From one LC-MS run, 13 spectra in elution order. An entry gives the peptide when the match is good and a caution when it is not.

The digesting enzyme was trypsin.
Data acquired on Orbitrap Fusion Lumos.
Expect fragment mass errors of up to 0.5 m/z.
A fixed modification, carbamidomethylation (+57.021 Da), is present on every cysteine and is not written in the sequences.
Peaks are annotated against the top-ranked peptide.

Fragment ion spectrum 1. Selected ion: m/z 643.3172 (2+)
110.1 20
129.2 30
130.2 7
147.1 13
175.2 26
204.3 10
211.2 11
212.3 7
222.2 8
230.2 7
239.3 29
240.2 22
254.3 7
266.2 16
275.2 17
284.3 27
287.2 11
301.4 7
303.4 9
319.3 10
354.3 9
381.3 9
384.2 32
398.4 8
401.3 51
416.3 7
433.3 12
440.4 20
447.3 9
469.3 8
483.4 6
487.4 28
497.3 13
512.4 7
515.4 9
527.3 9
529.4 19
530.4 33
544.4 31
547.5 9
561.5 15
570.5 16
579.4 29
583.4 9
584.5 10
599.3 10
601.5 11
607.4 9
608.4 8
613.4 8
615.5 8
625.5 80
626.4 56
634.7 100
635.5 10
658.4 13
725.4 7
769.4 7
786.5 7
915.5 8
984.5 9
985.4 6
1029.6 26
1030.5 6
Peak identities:
m/z 147.1: y1 +K
m/z 284.3: y2 +H
m/z 447.3: y3 +Y
m/z 544.4: y4 +P
m/z 658.4: y5 +N
m/z 786.5: y6 +Q
m/z 915.5: y7 +E
m/z 1029.6: y8 +N
m/z 515.4: y8²⁺
m/z 579.4: y9²⁺ +K
m/z 129.2: y1-H2O
m/z 266.2: y2-H2O
m/z 527.3: y4-NH3
m/z 769.4: y6-NH3
m/z 239.3: b2-H2O
m/z 354.3: b3-NH3
m/z 483.4: b4-NH3
m/z 725.4: b6-NH3
m/z 984.5: b8-H2O
m/z 570.5: b9²⁺ or y9-H2O²⁺
m/z 634.7: p-H2O²⁺
m/z 110.1: immonium H
m/z 1030.5: y8 isotope
Top hit: QKNEQNPYHK, 0.99
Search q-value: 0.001
Residues whose order the peaks leave open: none

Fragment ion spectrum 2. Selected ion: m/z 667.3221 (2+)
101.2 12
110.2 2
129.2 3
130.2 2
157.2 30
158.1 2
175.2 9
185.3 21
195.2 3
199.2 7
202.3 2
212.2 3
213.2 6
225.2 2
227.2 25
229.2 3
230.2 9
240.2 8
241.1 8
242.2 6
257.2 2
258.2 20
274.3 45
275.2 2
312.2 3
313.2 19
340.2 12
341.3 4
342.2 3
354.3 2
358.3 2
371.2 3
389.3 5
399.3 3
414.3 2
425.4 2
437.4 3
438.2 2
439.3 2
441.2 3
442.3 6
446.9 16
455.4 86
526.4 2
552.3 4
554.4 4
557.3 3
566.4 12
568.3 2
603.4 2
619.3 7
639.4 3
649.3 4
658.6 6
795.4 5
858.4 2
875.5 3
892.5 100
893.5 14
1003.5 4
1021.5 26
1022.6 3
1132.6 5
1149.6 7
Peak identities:
m/z 175.2: y1 +R
m/z 274.3: y2 +V
m/z 389.3: y3 +D
m/z 552.3: y4 +Y
m/z 795.4: y6 +EN
m/z 892.5: y7 +P
m/z 446.9: y7²⁺
m/z 1021.5: y8 +E
m/z 1149.6: y9 +Q
m/z 185.3: b2 +AL
m/z 313.2: b3 +Q
m/z 442.3: b4 +E
m/z 257.2: y2-NH3
m/z 371.2: y3-H2O
m/z 649.3: y5-NH3
m/z 875.5: y7-NH3
m/z 1003.5: y8-H2O
m/z 1132.6: y9-NH3
m/z 566.4: y9-H2O²⁺
m/z 414.3: a4
m/z 157.2: a2 or y1-H2O
m/z 893.5: y7 isotope
m/z 1022.6: y8 isotope
Top hit: ALQEPENYDVR, 0.99
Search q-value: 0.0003
Residues whose order the peaks leave open: A1-L2, E6-N7

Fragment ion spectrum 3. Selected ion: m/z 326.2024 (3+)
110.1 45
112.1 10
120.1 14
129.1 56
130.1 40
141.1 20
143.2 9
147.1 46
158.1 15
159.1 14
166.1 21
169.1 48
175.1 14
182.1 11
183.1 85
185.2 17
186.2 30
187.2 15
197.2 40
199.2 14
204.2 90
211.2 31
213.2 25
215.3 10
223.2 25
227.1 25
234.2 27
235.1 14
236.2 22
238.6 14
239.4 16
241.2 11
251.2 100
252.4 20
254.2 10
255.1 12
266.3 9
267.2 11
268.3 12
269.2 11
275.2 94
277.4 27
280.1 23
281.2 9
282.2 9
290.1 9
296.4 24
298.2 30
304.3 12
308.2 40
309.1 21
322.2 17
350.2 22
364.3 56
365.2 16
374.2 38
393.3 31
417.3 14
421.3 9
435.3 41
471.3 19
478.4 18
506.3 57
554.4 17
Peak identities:
m/z 147.1: y1 +K
m/z 204.2: y2 +G
m/z 275.2: y3 +A
m/z 374.2: y4 +V
m/z 471.3: y5 +P
m/z 236.2: y5²⁺
m/z 251.2: b2 +LH
m/z 364.3: b3 +I
m/z 435.3: b4 +A
m/z 506.3: b5 +A
m/z 129.1: y1-H2O
m/z 186.2: y2-H2O
m/z 417.3: b4-H2O
m/z 223.2: a2
m/z 110.1: immonium H
m/z 365.2: b3 isotope
Top hit: LHIAAPVAGK, 0.99
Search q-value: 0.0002
Residues whose order the peaks leave open: L1-H2

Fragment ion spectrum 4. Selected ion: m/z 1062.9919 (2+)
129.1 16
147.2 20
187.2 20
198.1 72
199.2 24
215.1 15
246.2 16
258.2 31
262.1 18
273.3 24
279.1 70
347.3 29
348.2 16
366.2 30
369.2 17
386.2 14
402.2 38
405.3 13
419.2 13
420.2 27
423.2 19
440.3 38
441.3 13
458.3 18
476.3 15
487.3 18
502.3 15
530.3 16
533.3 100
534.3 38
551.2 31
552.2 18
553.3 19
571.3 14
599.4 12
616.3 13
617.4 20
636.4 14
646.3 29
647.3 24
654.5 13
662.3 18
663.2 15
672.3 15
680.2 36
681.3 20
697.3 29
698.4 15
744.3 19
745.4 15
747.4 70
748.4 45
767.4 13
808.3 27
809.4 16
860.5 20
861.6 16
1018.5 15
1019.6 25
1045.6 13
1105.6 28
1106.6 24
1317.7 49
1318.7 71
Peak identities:
m/z 147.2: y1 +K
m/z 246.2: y2 +V
m/z 347.3: y3 +T
m/z 476.3: y4 +E
m/z 533.3: y5 +G
m/z 646.3: y6 +L
m/z 747.4: y7 +T
m/z 860.5: y8 +I
m/z 1018.5: y10 +GT
m/z 1105.6: y11 +S
m/z 553.3: y11²⁺
m/z 1317.7: y13 +PD
m/z 279.1: b2 +MM[+15.9949]
m/z 366.2: b3 +S
m/z 423.2: b4 +G
m/z 551.2: b5 +Q
m/z 680.2: b6 +E
m/z 808.3: b7 +Q
m/z 129.1: y1-H2O
m/z 458.3: y4-H2O
m/z 662.3: b6-H2O
m/z 534.3: y5 isotope
m/z 681.3: b6 isotope
m/z 748.4: y7 isotope
m/z 809.4: b7 isotope
m/z 1106.6: y11 isotope
Top hit: MM[+15.9949]SGQEQPDSGTITLGETVK, 0.60 / M[+15.9949]MSGQEQPDSGTITLGETVK, 0.40

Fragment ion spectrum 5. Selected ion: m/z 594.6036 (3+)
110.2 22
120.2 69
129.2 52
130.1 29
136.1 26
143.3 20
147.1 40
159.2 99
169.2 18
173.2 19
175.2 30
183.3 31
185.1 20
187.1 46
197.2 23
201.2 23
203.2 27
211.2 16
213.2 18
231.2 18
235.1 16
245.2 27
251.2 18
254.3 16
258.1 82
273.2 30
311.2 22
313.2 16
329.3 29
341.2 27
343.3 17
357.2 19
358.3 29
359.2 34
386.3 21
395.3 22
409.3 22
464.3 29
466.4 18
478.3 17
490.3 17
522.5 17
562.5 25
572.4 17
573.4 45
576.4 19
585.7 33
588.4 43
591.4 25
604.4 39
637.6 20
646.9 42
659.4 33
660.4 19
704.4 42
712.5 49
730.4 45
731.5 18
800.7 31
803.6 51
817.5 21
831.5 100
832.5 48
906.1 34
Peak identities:
m/z 147.1: y1 +K
m/z 478.3: y4 +SML
m/z 573.4: y10²⁺
m/z 646.9: y11²⁺ +F
m/z 712.5: y12²⁺ +M
m/z 173.2: b2 +DG
m/z 359.2: b3 +W
m/z 490.3: b4 +M
m/z 110.2: immonium H
m/z 120.2: immonium F
m/z 159.2: immonium W
Top hit: DGWMFTAEHTQSMLK, 0.99
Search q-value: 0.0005
Residues whose order the peaks leave open: D1-G2, T6-Q11, S12-L14

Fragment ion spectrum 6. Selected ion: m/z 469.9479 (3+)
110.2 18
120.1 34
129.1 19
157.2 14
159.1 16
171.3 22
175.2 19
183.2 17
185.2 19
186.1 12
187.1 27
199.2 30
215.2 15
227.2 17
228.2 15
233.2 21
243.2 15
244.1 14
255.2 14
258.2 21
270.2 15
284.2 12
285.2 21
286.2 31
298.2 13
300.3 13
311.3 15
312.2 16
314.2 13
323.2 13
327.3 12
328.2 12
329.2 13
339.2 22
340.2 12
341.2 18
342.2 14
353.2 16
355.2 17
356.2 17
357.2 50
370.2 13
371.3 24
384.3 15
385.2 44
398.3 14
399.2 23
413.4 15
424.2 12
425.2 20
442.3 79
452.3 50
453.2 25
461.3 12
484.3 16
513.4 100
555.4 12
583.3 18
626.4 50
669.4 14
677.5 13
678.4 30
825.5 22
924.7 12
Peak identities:
m/z 175.2: y1 +R
m/z 442.3: y4 +GPL
m/z 513.4: y5 +A
m/z 626.4: y6 +L
m/z 370.2: y7²⁺ +I
m/z 924.7: y9 +AN
m/z 187.1: b2 +AD
m/z 286.2: b3 +V
m/z 484.3: b5 +VV
m/z 555.4: b6 +A
m/z 669.4: b7 +N
m/z 270.2: y2-H2O
m/z 425.2: y4-NH3
m/z 159.1: a2
m/z 258.2: a3
m/z 357.2: a4
m/z 385.2: y3 or b4
Top hit: ADVVVANILAGPLR, 0.99
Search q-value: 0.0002
Residues whose order the peaks leave open: A1-D2, G11-L13

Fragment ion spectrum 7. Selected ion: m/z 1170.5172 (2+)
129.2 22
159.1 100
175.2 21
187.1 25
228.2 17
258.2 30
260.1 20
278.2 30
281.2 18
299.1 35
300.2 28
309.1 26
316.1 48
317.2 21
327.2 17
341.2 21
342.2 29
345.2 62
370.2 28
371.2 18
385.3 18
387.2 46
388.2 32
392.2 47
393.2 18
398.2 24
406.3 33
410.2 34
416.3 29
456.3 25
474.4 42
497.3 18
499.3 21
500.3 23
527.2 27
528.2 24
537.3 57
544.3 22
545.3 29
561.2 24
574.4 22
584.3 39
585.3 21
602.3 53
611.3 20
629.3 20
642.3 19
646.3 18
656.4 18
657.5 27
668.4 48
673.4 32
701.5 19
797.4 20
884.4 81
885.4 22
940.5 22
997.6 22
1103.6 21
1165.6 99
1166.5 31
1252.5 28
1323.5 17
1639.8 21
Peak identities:
m/z 278.2: y2 +MK
m/z 406.3: y3 +Q
m/z 537.3: y4 +M
m/z 668.4: y5 +M
m/z 884.4: y7 +SE
m/z 997.6: y8 +L
m/z 1165.6: y10 +PA
m/z 1252.5: y11 +S
m/z 1323.5: y12 +A
m/z 1639.8: y15 +NSD
m/z 345.2: b3 +SAW
m/z 474.4: b4 +E
m/z 545.3: b5 +A
m/z 602.3: b6 +G
m/z 701.5: b7 +V
m/z 129.2: y1-H2O
m/z 327.2: b3-H2O
m/z 456.3: b4-H2O
m/z 527.2: b5-H2O
m/z 584.3: b6-H2O
m/z 797.4: y6 or b8-H2O
m/z 1166.5: y10 isotope
Top hit: SAWEAGVNSDASPALSEMMQMK, 0.99
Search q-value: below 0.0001
Residues whose order the peaks leave open: S1-W3, N8-D10, P13-A14, S16-E17, M21-K22

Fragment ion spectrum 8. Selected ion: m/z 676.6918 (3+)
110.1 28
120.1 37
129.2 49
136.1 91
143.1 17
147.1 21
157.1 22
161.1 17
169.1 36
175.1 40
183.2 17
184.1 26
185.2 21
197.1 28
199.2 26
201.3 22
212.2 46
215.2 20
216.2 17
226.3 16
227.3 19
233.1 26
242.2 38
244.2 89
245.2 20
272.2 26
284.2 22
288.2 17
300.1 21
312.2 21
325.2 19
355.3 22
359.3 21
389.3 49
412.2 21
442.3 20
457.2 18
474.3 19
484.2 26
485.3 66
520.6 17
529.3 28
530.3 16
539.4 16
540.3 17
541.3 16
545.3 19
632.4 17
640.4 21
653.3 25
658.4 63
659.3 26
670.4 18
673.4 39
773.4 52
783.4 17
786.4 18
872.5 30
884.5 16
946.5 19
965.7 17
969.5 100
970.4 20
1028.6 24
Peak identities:
m/z 175.1: y1 +R
m/z 272.2: y2 +P
m/z 442.3: y4 +GI
m/z 529.3: y5 +S
m/z 658.4: y6 +E
m/z 773.4: y7 +D
m/z 872.5: y8 +V
m/z 969.5: y9 +P
m/z 485.3: y9²⁺
m/z 242.2: b2 +LQ
m/z 355.3: b3 +I
m/z 539.4: b5 +LA
m/z 783.4: b7 +DE
m/z 946.5: b8 +Y
m/z 157.1: y1-H2O
m/z 136.1: immonium Y
m/z 659.3: y6 isotope
m/z 970.4: y9 isotope
Top hit: LQILADEYLPVDESGIPR, 0.99
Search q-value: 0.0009
Residues whose order the peaks leave open: L1-Q2, L4-A5, D6-E7, G15-I16

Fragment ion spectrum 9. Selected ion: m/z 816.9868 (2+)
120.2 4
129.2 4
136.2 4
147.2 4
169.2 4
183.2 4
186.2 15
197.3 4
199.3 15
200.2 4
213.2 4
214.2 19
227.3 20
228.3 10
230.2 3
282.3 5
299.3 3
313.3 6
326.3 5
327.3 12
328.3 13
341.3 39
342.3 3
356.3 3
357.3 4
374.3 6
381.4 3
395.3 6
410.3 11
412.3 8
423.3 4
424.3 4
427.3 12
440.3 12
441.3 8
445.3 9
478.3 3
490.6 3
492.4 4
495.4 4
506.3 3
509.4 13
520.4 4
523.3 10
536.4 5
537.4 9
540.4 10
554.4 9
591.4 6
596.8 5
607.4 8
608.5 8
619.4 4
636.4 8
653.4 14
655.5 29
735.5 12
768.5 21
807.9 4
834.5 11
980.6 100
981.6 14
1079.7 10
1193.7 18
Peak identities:
m/z 147.2: y1 +K
m/z 374.3: y3 +QV
m/z 445.3: y4 +A
m/z 655.5: y6 +PL
m/z 768.5: y7 +L
m/z 980.6: y9 +PD
m/z 1079.7: y10 +V
m/z 1193.7: y11 +N
m/z 227.3: b2 +IL
m/z 341.3: b3 +N
m/z 440.3: b4 +V
m/z 554.4: b5 +N
m/z 653.4: b6 +V
m/z 129.2: y1-H2O
m/z 356.3: y3-H2O
m/z 357.3: y3-NH3
m/z 427.3: y4-H2O
m/z 423.3: b4-NH3
m/z 536.4: b5-H2O
m/z 537.4: b5-NH3
m/z 636.4: b6-NH3
m/z 199.3: a2
m/z 313.3: a3
m/z 412.3: a4
m/z 540.4: y5-H2O or y10²⁺
m/z 981.6: y9 isotope
Top hit: ILNVNVPDLPLAQVK, 0.99
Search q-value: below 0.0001
Residues whose order the peaks leave open: P7-D8, P10-L11, Q13-V14

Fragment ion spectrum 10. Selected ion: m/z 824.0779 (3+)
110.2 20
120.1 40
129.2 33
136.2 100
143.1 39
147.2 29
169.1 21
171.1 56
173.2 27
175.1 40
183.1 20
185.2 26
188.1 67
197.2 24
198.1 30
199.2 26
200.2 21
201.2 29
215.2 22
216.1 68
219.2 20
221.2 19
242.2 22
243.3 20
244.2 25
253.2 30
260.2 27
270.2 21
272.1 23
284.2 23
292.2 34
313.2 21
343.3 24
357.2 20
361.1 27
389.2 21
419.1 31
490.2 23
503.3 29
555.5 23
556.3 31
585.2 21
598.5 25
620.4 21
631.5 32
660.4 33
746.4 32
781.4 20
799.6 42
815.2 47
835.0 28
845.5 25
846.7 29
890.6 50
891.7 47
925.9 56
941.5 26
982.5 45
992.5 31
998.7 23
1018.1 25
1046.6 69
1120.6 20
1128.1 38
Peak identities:
m/z 147.2: y1 +K
m/z 260.2: y2 +L
m/z 389.2: y3 +E
m/z 503.3: y4 +N
m/z 631.5: y5 +K
m/z 746.4: y6 +D
m/z 845.5: y7 +V
m/z 992.5: y8 +F
m/z 1120.6: y9 +Q
m/z 660.4: y11²⁺ +AQ
m/z 781.4: y13²⁺ +EL
m/z 890.6: y15²⁺ +SM
m/z 925.9: y16²⁺ +A
m/z 982.5: y17²⁺ +L
m/z 1018.1: y18²⁺ +A
m/z 1046.6: y19²⁺ +G
m/z 1128.1: y20²⁺ +Y
m/z 216.1: b2 +NT
m/z 620.4: b6
m/z 129.2: y1-H2O
m/z 242.2: y2-H2O
m/z 361.1: b3-H2O
m/z 490.2: b5-NH3
m/z 188.1: a2
m/z 120.1: immonium F
m/z 136.2: immonium Y
Top hit: NTYGALASMELAQQFVDKNELK, 0.99
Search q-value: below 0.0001
Residues whose order the peaks leave open: N1-T2, S8-M9, E10-L11, A12-Q13

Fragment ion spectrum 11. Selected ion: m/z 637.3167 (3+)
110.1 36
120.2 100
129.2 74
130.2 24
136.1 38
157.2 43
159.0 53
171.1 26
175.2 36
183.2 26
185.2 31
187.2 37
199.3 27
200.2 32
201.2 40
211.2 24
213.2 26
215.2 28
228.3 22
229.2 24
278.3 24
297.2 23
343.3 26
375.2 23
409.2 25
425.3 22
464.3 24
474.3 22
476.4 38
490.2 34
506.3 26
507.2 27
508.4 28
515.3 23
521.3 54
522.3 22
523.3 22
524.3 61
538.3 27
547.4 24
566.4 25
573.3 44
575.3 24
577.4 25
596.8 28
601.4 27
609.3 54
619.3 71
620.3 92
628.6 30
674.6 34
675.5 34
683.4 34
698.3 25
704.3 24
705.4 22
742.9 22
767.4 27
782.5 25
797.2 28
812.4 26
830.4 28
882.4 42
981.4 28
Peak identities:
m/z 278.3: y2 +MK
m/z 464.3: y4 +AD
m/z 521.3: y5 +G
m/z 620.3: y6 +V
m/z 767.4: y7 +F
m/z 882.4: y8 +D
m/z 981.4: y9 +V
m/z 683.4: b7
m/z 830.4: b8 +F
m/z 129.2: y1-H2O
m/z 375.2: y3-H2O
m/z 812.4: b8-H2O
m/z 120.2: immonium F
m/z 522.3: y5 isotope
Top hit: QPDGTIAFVVDFVGADMK, 0.99
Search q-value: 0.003
Residues whose order the peaks leave open: Q1-A7, A15-D16, M17-K18

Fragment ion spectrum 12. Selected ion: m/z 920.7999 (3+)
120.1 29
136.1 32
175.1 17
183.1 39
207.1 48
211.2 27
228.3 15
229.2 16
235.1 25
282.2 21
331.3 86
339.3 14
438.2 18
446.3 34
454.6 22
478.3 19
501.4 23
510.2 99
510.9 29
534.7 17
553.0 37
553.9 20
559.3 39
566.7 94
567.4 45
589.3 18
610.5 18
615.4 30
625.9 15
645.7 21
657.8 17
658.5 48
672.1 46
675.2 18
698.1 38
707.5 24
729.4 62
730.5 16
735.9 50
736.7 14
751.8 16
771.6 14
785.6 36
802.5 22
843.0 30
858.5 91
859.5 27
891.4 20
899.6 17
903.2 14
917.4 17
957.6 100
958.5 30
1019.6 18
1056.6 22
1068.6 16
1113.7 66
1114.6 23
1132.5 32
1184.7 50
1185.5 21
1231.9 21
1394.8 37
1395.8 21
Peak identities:
m/z 175.1: y1 +R
m/z 331.3: y3 +GV
m/z 446.3: y4 +D
m/z 559.3: y5 +I
m/z 658.5: y6 +V
m/z 729.4: y7 +A
m/z 858.5: y8 +E
m/z 957.6: y9 +V
m/z 1056.6: y10 +V
m/z 1113.7: y11 +G
m/z 1184.7: y12 +A
m/z 1394.8: y14 +PI
m/z 698.1: y14²⁺
m/z 615.4: y18³⁺
m/z 843.0: y24³⁺
m/z 235.1: b2 +FS
m/z 917.4: b8
m/z 207.1: a2
m/z 120.1: immonium F
m/z 136.1: immonium Y
m/z 730.5: y7 isotope
m/z 859.5: y8 isotope
m/z 958.5: y9 isotope
m/z 1114.6: y11 isotope
m/z 1185.5: y12 isotope
m/z 1395.8: y14 isotope
Top hit: FSPGYM[+15.9949]AM[+15.9949]AHQLPIAGVVEAVIDGVR, 0.99
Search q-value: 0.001
Residues whose order the peaks leave open: F1-S2, P3-M8, A9-L12, P13-I14, G24-V25

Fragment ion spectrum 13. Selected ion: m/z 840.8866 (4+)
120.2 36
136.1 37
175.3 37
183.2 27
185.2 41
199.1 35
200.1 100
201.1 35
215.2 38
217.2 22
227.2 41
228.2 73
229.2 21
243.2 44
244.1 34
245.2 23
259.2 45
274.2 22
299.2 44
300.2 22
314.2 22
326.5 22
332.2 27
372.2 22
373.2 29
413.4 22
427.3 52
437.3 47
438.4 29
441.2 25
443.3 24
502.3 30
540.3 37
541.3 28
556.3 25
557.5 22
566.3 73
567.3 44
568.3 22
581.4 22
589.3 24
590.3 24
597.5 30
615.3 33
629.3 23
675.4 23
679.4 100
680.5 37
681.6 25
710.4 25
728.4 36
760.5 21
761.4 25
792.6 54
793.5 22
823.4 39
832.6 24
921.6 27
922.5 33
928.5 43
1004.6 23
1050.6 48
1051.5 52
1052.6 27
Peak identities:
m/z 175.3: y1 +R
m/z 274.2: y2 +V
m/z 437.3: y3 +Y
m/z 566.3: y4 +E
m/z 679.4: y5 +I
m/z 792.6: y6 +I
m/z 921.6: y7 +E
m/z 1050.6: y8 +E
m/z 228.2: b2 +NI
m/z 299.2: b3 +A
m/z 427.3: b4 +Q
m/z 540.3: b5 +L
m/z 597.5: b6 +G
m/z 760.5: b7 +Y
m/z 200.1: a2
m/z 1004.6: b9 or y16-H2O²⁺
m/z 136.1: immonium Y
m/z 680.5: y5 isotope
m/z 793.5: y6 isotope
Top hit: NIAQLGYDESEDQEELEM[+15.9949]SLEEIIEYVR, 0.99
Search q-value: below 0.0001
Residues whose order the peaks leave open: N1-I2, D8-L20